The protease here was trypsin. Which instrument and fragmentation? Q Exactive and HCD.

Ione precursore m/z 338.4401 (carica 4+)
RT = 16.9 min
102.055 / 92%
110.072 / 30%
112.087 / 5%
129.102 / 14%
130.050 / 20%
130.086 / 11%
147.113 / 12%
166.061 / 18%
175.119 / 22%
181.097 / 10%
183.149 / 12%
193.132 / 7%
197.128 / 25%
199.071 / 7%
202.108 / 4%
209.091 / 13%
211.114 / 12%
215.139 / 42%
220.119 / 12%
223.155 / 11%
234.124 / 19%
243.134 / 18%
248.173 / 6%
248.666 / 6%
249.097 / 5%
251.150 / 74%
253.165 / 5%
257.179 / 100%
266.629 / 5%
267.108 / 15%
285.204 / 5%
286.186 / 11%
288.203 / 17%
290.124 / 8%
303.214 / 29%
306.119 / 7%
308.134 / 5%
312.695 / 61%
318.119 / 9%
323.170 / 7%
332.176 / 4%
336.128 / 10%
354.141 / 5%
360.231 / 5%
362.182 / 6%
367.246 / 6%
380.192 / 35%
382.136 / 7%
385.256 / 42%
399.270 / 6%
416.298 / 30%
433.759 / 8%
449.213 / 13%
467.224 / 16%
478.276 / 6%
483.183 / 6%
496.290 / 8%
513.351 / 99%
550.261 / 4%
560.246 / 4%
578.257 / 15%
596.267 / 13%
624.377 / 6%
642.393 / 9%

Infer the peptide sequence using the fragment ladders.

The 4+ precursor at m/z 338.4401 corresponds to a neutral mass of 1349.731 Da.

y fragments, read from the C-terminus, starting with one water and one proton (19.018):
y1 147.113: +128.095 = K
y2 303.214: +156.101 = R
y3 416.298: +113.084 = L/I
y4 513.351: +97.053 = P
y5 642.393: +129.042 = E
Delta mass, final y ion to intact peptide (MH+): 708.35 = a stretch that the mass alone does not identify

Beginning at a proton (1.007), read the b ions from the N-terminus:
b2 251.150: +250.143 = perhaps H + L/I (order unknown)
b3 380.192: +129.042 = E
b4 467.224: +87.032 = S
b5 596.267: +129.043 = E

Between the cleavages of b 596.267 and y 642.393, by the precursor mass: 113.09 = L/I

Together the steps give [250.143]ESELEPLRK, with each open stretch written as its mass. L is written for L/I.

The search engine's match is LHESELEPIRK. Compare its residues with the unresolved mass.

The gap of 250.143 is LH, calculated 250.143.
Peptide mass: 1349.730 Da (calculated).

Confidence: 99%
Peaks accounted for: 147.113 -> y1; 303.214 -> y2; 416.298 -> y3; 513.351 -> y4; 257.179 -> y4++; 642.393 -> y5; 251.150 -> b2; 380.192 -> b3; 467.224 -> b4; 596.267 -> b5; 129.102 -> y1-H2O; 130.086 -> y1-NH3; 285.204 -> y2-H2O; 286.186 -> y2-NH3; 399.270 -> y3-NH3; 248.666 -> y4-NH3++; 624.377 -> y5-H2O; 312.695 -> y5-H2O++; 433.759 -> y7-H2O++; 362.182 -> b3-H2O; 449.213 -> b4-H2O; 578.257 -> b5-H2O; 223.155 -> a2; 215.139 -> internal EL-CO; 243.134 -> internal EL; 249.097 -> internal HE-H2O; 267.108 -> internal HE; 336.128 -> internal HES-H2O; 354.141 -> internal HES; 367.246 -> internal PIR; 483.183 -> internal HESE; 496.290 -> internal EPIR; 102.055 -> immonium E; 110.072 -> immonium H; 112.087 -> immonium R-NH3